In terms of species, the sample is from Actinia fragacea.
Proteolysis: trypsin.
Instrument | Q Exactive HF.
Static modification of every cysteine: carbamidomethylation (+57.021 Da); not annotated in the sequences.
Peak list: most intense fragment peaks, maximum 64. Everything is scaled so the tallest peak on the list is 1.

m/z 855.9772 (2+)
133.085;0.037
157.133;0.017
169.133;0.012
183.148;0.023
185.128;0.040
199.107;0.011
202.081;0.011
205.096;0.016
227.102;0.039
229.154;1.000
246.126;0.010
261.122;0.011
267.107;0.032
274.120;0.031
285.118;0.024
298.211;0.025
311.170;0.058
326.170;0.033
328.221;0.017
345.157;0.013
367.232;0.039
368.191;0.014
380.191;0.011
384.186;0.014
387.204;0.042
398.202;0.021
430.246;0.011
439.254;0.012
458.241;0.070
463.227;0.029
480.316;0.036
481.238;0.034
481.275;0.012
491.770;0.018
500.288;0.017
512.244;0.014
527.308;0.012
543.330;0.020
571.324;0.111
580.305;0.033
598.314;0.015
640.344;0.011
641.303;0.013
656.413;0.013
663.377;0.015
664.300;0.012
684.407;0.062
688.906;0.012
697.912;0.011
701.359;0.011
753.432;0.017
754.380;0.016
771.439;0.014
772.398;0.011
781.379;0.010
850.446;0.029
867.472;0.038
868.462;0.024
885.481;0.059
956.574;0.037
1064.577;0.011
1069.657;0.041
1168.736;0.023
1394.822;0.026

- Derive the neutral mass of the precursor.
  Neutral mass: 1709.940 Da; formula: (m/z − 1.00728) × 2.

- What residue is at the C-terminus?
  Leucine or isoleucine, i.e. L/I.

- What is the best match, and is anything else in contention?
  AIICIISNPVNSTVPI, high

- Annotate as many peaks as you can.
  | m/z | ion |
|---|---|
| 157.133 | a2 |
| 185.128 | b2 |
| 202.081 | SN internal |
| 229.154 | y2 |
| 246.126 | IC-CO internal |
| 274.120 | IC internal |
| 298.211 | b3 |
| 311.170 | NPV internal |
| 328.221 | y3 |
| 387.204 | IIC internal |
| 398.202 | SNPV internal |
| 430.246 | a4 |
| 458.241 | b4 |
| 500.288 | IICI internal |
| 543.330 | a5 |
| 571.324 | b5 |
| 598.314 | PVNSTV internal |
| 656.413 | a6 |
| 684.407 | b6 |
| 753.432 | b7-H2O |
| 771.439 | b7 |
| 867.472 | b8-H2O |
| 868.462 | b8-NH3 |
| 885.481 | b8 |
| 1064.577 | b10-NH3 |

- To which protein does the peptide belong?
  Malate dehydrogenase (LOC116287870, A0A6P8H4G2, Actinia tenebrosa), residues 140 to 155.

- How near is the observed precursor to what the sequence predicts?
  theoretical_mz=855.9766; error=+0.7 ppm.

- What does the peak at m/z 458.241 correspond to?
  Ion: b4. m/z: 458.241. Corresponds to the first 4 residues (AIIC), charge 1+.